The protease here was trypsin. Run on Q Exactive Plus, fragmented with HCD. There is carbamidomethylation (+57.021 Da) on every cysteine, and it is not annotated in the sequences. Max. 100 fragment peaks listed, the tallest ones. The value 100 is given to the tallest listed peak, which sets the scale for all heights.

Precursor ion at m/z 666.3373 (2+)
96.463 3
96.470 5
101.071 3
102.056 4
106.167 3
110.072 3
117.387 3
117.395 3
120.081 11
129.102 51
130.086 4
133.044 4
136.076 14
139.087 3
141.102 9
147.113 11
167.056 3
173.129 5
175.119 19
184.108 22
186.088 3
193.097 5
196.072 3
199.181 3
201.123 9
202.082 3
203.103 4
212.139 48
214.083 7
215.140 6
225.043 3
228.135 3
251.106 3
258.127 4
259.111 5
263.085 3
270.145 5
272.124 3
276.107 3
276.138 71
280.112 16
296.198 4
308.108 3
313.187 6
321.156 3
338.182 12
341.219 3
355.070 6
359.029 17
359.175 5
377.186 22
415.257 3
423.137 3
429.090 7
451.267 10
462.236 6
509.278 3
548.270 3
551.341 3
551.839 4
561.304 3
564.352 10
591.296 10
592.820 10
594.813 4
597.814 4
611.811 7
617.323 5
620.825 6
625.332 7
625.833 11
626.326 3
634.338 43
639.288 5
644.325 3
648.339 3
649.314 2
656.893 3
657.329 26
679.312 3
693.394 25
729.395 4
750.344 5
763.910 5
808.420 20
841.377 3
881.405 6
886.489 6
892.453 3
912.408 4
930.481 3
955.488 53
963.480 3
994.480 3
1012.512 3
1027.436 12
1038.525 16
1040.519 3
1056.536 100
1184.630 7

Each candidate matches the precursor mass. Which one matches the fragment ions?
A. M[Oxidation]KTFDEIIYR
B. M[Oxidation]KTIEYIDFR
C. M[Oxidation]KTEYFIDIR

A; M[Oxidation]KTFDEIIYR. In terms of matched b and y ions, the counts are 13 for A, 7 for B and 7 for C.

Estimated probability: 0.99
Fragment ions: {"immonium E": 102.056, "immonium F": 120.081, "immonium Y": 136.076, "y1": 175.119, "b2-CH4SO": 212.139, "b2-H2O": 258.127, "b2-NH3": 259.111, "b2": 276.138, "b3-CH4SO": 313.187, "y2-NH3": 321.156, "y2": 338.182, "b3-H2O": 359.175, "b3": 377.186, "y3": 451.267, "y4": 564.352, "y9++": 592.820, "prec-CH4SO++": 634.338, "prec-H2O++": 657.329, "y5": 693.394, "y6": 808.420, "b7": 881.405, "y7": 955.488, "y8-H2O": 1038.525, "y8": 1056.536, "y9": 1184.630}